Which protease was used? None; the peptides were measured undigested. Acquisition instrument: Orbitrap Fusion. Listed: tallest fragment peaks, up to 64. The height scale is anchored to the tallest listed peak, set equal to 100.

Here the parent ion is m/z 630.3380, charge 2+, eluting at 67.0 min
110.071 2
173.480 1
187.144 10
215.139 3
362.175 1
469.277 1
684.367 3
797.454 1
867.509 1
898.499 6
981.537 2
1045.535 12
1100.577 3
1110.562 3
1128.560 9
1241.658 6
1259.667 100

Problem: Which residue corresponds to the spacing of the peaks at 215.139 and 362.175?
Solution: Spacing 147.036 -> methionine (M) with oxidation, residue mass 147.035.

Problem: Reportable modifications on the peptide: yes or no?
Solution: Yes: oxidation on M3.

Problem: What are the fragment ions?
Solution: 469.277 [y4]; 684.367 [y6]; 797.454 [y7]; 898.499 [y8]; 1045.535 [y9]; 215.139 [b2]; 362.175 [b3]; 981.537 [y9-64]; 1110.562 [b10-18]; 187.144 [a2]; 1259.667 [prec]; 110.071 [H immonium]

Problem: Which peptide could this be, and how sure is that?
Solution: {"TLM(ox)TLNTHSLL": 0.99}

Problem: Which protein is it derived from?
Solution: NADH-ubiquinone oxidoreductase chain 4L (MT-ND4L, P03901), residues 45 to 55.